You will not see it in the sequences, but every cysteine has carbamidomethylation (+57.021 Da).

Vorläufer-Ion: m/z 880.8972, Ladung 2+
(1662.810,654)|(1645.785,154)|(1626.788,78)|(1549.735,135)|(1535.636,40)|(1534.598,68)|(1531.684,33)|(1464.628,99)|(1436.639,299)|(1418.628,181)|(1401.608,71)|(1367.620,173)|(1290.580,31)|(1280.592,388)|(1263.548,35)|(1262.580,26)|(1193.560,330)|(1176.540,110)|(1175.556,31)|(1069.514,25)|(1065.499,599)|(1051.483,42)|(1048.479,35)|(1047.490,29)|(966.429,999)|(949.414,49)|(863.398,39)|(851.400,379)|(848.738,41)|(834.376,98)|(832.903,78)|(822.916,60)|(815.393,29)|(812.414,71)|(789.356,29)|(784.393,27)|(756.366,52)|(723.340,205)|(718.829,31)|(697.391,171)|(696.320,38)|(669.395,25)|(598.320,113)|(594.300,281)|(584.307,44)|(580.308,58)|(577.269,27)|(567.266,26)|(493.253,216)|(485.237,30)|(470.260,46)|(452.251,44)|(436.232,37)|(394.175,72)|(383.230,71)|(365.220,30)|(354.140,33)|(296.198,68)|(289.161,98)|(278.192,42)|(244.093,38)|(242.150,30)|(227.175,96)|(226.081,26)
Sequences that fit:
#1 LIS[Phospho]SSQVDQETGFNR, 0.99
Formula: C70H114N21O30P
Monoisotopic mass: 1759.7778 Da
Matched intensity: 70%
Source protein: E3 ubiquitin-protein ligase Praja-2 (PJA2, O43164)
Protein positions: 321-335
Taxon: Homo sapiens
Observed mass: 1759.780 Da
Order taken from the database: N14-R15
Ion assignments:
(1662.810,654) (unassigned)|(1645.785,154) (unassigned)|(1626.788,78) (unassigned)|(1549.735,135) (y(14)-H3PO4)|(1535.636,40) (unassigned)|(1534.598,68) (unassigned)|(1531.684,33) (unassigned)|(1464.628,99) (unassigned)|(1436.639,299) (y(13)-H3PO4)|(1418.628,181) (unassigned)|(1401.608,71) (unassigned)|(1367.620,173) (y(12))|(1290.580,31) (unassigned)|(1280.592,388) (y(11))|(1263.548,35) (y(11)-NH3)|(1262.580,26) (y(11)-H2O)|(1193.560,330) (y(10))|(1176.540,110) (y(10)-NH3)|(1175.556,31) (y(10)-H2O)|(1069.514,25) (b(10)-H3PO4)|(1065.499,599) (y(9))|(1051.483,42) (unassigned)|(1048.479,35) (y(9)-NH3)|(1047.490,29) (y(9)-H2O)|(966.429,999) (y(8))|(949.414,49) (unassigned)|(863.398,39) (unassigned)|(851.400,379) (y(7))|(848.738,41) (unassigned)|(834.376,98) (y(7)-NH3)|(832.903,78) (unassigned)|(822.916,60) (unassigned)|(815.393,29) (unassigned)|(812.414,71) (b(8)-H3PO4)|(789.356,29) (unassigned)|(784.393,27) (unassigned)|(756.366,52) (unassigned)|(723.340,205) (y(6))|(718.829,31) (y(13)-H3PO4²⁺)|(697.391,171) (b(7)-H3PO4)|(696.320,38) (unassigned)|(669.395,25) (unassigned)|(598.320,113) (b(6)-H3PO4)|(594.300,281) (y(5))|(584.307,44) (unassigned)|(580.308,58) (unassigned)|(577.269,27) (y(5)-NH3)|(567.266,26) (unassigned)|(493.253,216) (y(4))|(485.237,30) (unassigned)|(470.260,46) (b(5)-H3PO4)|(452.251,44) (unassigned)|(436.232,37) (y(3))|(394.175,72) (b(3))|(383.230,71) (b(4)-H3PO4)|(365.220,30) (unassigned)|(354.140,33) (unassigned)|(296.198,68) (b(3)-H3PO4)|(289.161,98) (y(2))|(278.192,42) (unassigned)|(244.093,38) (DQ internal)|(242.150,30) (unassigned)|(227.175,96) (b(2))|(226.081,26) (unassigned)

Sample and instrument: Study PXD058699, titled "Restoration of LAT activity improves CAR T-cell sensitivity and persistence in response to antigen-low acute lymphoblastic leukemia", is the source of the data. The sample was prepared from Homo sapiens. The sample was digested using trypsin. The data come from Q Exactive HF-X. Multiply charged fragments may be listed at their singly charged m/z, since the data were charge-deconvoluted.